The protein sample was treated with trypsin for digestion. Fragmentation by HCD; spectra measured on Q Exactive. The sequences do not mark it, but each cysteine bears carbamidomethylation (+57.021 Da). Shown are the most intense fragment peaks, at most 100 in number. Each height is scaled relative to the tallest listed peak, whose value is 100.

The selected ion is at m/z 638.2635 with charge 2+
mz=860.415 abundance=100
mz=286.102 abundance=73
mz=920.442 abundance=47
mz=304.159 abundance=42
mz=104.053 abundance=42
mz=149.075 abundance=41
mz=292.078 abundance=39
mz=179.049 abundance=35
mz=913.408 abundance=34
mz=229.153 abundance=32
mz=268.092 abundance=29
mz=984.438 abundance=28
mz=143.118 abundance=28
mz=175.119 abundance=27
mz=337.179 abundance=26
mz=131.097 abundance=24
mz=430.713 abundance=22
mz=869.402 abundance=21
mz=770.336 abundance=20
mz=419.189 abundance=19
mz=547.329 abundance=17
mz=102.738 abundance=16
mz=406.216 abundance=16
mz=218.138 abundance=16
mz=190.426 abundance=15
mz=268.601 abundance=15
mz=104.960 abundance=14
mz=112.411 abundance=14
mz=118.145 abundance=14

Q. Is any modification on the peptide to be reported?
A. Yes, specifically oxidation on M5.

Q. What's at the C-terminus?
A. Arginine (R)

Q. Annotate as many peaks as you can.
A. 175.119 y1; 304.159 y2; 419.189 y3; 913.408 y7; 984.438 y8; 292.078 b2; 920.442 y8-64; 104.053 immonium M

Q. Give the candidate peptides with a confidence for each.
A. MCASM(ox)FIDER [high]

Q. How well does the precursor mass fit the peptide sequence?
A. Error +2.4 ppm vs. calculated m/z 638.2620.

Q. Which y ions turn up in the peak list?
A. y1, y2, y3, y7 and y8.

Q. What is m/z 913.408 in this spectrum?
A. The peak at m/z 913.408 is the ion y7, which here means the last 7 residues (SMFIDER), charge 1+.